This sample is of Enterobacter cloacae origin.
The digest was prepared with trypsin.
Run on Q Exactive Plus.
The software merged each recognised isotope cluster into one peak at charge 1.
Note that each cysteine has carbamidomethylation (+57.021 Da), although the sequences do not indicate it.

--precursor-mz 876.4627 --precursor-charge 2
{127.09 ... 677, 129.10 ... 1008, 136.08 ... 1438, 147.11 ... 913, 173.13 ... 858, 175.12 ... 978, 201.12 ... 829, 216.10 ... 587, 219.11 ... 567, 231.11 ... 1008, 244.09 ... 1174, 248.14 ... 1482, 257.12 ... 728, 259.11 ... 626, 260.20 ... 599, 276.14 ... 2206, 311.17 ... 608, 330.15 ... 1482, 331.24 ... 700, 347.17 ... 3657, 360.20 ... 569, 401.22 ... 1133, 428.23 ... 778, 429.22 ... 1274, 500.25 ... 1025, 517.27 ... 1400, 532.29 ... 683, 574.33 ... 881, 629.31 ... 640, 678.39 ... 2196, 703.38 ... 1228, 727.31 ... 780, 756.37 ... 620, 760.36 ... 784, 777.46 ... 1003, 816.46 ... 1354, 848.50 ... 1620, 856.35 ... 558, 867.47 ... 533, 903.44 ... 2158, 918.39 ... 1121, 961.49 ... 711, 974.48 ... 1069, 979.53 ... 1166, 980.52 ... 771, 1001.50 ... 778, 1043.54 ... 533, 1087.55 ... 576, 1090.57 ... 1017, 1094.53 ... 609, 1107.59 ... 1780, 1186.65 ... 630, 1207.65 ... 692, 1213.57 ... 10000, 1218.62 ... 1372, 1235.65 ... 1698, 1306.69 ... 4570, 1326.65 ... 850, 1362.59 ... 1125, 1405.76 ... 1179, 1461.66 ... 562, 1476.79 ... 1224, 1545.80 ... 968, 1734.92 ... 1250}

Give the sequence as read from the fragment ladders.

The precursor appears at m/z 876.4627 with charge 2+; its neutral mass is 1750.911 Da.

We read the y series from the C-terminus, starting from water plus a proton (19.018):
y1 147.11: +128.09 = K
y2 260.20: +113.09 = L/I
y3 331.24: +71.04 = A
y? 678.39: +347.15 = a gap of unknown composition
y? 777.46: +99.07 = V
y? 848.50: +71.04 = A
y? 979.53: +131.03 = M
y? 1107.59: +128.06 = Q
y? 1235.65: +128.06 = Q
y? 1306.69: +71.04 = A
y? 1405.76: +99.07 = V
y? 1476.79: +71.03 = A
The last y ion falls 275.13 short of MH+, which corresponds to possibly F + Q, or K + M(+15.99)

b series from the N-terminal end, starting value H+ (1.007):
b2 276.14: +275.13 = possibly F + Q, or K + M(+15.99)
b3 347.17: +71.03 = A

These singly charged ions give only part of the sequence: [275.13 Da]AVAQQMAV[347.15 Da]ALK. Mass does not tell L from I, so L stands for either.

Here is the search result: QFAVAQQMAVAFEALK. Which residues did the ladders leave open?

The gap of 275.13 is QF, calculated 275.127.
The gap of 347.15 is AFE, calculated 347.148.
The whole peptide comes to 1750.908 Da, against 1750.911 measured.

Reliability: very high, 99%
Marked peaks: 147.11 -> y1 | 260.20 -> y2 | 331.24 -> y3 | 678.39 -> y6 | 777.46 -> y7 | 848.50 -> y8 | 979.53 -> y9 | 1107.59 -> y10 | 1235.65 -> y11 | 1306.69 -> y12 | 1405.76 -> y13 | 703.38 -> y13^2+ | 1476.79 -> y14 | 276.14 -> b2 | 347.17 -> b3 | 129.10 -> y1-H2O | 1090.57 -> y10-NH3 | 1218.62 -> y11-NH3 | 259.11 -> b2-NH3 | 330.15 -> b3-NH3 | 428.23 -> b4-H2O | 429.22 -> b4-NH3 | 500.25 -> b5-NH3 | 756.37 -> b7-NH3 | 248.14 -> a2 | 867.47 -> parent-H2O^2+ | 219.11 -> int(FA) | 257.12 -> int(QQ)